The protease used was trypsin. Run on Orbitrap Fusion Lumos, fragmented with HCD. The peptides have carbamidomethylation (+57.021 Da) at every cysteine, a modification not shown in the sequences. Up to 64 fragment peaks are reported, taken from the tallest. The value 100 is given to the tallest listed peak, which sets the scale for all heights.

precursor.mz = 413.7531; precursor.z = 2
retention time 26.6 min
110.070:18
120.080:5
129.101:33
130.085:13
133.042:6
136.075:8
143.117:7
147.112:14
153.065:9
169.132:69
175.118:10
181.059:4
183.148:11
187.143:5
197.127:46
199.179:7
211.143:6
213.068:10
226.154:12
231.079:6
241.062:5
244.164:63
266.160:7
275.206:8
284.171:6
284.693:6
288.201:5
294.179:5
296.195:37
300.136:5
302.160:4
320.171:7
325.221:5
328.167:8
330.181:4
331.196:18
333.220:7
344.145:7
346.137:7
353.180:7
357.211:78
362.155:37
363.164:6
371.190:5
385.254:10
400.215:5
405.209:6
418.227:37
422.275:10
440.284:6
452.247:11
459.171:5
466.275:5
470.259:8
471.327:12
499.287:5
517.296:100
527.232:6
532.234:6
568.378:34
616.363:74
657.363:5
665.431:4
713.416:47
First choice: IPVVSSPK
Estimated confidence: 99%
PTMs: none | Formula: C38H67N9O11 | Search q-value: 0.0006
Fragment matches:
  129.101 y1-H2O
  130.085 y1-NH3
  147.112 y1
  169.132 internal PV-CO
  183.148 a2
  197.127 internal PV
  211.143 b2
  226.154 y2-H2O
  244.164 y2
  296.195 internal PVV
  331.196 y3
  357.211 y7++
  371.190 internal VSSP
  400.215 y4-H2O
  418.227 y4
  470.259 internal PVVSS
  499.287 y5-H2O
  517.296 y5
  616.363 y6
  713.416 y7